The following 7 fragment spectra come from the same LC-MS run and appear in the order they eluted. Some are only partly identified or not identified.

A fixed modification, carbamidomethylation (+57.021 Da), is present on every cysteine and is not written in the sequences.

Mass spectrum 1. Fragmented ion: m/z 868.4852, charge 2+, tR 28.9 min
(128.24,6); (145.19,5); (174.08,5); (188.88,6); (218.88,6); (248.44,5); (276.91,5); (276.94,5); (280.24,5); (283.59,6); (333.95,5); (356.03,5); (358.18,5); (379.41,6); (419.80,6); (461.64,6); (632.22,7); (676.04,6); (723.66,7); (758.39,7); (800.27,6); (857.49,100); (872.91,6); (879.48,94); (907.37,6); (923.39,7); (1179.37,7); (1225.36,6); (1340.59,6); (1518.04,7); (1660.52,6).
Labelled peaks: -
Candidate: unknown
Observed mass: 1734.956 Da

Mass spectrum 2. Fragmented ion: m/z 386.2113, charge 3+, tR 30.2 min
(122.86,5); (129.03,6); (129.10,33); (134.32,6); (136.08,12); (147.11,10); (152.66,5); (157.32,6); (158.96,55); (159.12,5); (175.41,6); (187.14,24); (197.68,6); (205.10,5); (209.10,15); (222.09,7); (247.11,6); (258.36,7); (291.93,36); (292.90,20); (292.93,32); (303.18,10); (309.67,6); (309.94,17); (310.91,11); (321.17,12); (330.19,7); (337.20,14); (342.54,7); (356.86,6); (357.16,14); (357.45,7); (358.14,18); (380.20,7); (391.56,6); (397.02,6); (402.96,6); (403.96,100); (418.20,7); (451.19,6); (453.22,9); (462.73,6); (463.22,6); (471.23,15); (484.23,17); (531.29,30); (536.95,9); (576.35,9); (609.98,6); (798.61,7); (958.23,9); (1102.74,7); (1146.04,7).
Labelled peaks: -
Candidate: no peptide assigned
Observed mass: 1155.612 Da

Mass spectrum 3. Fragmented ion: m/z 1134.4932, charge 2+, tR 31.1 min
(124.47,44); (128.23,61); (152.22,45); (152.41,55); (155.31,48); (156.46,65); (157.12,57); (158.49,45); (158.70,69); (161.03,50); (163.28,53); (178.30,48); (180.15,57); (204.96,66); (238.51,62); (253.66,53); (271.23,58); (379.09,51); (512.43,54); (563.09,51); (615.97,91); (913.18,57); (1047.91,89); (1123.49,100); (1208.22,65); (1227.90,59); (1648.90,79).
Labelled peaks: -
Candidate: unassigned
Observed mass: 2266.972 Da

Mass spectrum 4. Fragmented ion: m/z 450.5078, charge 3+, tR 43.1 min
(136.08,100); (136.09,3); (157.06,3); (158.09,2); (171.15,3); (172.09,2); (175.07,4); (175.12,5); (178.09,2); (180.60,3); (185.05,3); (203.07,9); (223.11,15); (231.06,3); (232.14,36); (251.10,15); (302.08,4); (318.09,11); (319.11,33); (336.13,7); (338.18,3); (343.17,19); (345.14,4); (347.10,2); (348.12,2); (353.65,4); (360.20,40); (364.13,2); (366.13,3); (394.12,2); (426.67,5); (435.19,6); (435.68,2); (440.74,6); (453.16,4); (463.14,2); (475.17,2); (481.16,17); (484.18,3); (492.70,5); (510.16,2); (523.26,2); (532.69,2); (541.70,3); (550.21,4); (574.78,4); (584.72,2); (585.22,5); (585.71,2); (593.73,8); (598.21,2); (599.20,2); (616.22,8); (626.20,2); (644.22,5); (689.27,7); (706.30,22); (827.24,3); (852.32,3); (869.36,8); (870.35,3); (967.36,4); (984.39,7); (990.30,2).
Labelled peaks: -
Candidate: unidentified
Observed mass: 1348.502 Da

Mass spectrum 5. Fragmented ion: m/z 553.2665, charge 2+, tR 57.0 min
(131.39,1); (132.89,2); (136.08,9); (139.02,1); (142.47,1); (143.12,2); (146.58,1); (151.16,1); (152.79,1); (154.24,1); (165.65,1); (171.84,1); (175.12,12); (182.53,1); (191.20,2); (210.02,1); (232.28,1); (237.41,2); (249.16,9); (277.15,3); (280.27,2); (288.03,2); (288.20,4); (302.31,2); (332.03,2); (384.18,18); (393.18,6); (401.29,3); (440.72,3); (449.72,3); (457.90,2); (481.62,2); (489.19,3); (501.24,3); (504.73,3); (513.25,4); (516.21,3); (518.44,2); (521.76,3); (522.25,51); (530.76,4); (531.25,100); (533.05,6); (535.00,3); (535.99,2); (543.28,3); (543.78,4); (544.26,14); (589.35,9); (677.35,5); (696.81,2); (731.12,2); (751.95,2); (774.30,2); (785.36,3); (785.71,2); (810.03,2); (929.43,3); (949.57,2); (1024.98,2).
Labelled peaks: -
Candidate: unassigned
Observed mass: 1104.518 Da

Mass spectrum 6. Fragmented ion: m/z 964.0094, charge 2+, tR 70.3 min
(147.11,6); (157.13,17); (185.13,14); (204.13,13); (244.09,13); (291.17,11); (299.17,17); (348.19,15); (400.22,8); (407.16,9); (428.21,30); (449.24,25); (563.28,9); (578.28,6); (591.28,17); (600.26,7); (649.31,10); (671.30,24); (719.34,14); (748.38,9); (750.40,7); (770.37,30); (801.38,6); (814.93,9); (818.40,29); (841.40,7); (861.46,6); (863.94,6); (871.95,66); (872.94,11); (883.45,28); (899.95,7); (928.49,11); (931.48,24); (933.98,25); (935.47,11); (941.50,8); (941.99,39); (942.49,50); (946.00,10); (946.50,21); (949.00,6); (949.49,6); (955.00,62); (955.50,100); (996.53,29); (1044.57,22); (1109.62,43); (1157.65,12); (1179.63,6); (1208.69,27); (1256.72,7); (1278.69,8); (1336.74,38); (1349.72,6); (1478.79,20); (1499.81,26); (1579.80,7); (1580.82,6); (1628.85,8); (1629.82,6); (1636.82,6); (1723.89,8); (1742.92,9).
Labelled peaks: -
Candidate: unknown
Observed mass: 1926.004 Da

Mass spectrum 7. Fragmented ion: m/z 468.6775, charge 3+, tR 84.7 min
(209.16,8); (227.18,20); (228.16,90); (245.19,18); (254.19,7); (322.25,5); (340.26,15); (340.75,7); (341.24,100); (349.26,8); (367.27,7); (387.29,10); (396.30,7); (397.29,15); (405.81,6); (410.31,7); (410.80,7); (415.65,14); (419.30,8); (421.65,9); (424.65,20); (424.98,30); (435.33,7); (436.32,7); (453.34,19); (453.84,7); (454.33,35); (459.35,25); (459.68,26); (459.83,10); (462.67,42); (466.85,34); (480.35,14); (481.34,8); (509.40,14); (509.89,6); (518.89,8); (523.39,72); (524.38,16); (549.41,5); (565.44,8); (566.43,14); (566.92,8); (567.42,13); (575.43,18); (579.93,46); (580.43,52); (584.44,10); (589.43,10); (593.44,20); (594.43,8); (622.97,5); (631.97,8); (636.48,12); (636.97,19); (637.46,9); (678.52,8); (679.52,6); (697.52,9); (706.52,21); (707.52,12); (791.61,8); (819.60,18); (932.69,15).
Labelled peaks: -
Candidate: unassigned
Observed mass: 1403.011 Da

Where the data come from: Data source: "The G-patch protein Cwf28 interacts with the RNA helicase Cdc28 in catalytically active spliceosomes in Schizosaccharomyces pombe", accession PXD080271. The sample analysed here came from Schizosaccharomyces pombe. The study asks which proteins associate with the essential fission yeast G-patch protein Cwf28, to place it within the spliceosome. Native Cwf28-containing complexes were isolated by tandem affinity purification from a TAP-tagged strain and identified by LC-MS/MS. Two biological replicates were each measured in technical duplicate, with no control pulldown. Sample details: strain: h- cwf28-TAP::KanMX4; genotype: Cwf28 C-terminally TAP-tagged; material: tandem affinity purification eluate from cells; treatment: bait: Cwf28-TAP; medium: YE + 5S, 32 °C; extract: tandem affinity purification, tryptic digest. Digestion of the proteins employed trypsin. Which instrument and fragmentation? LTQ Orbitrap Elite and HCD.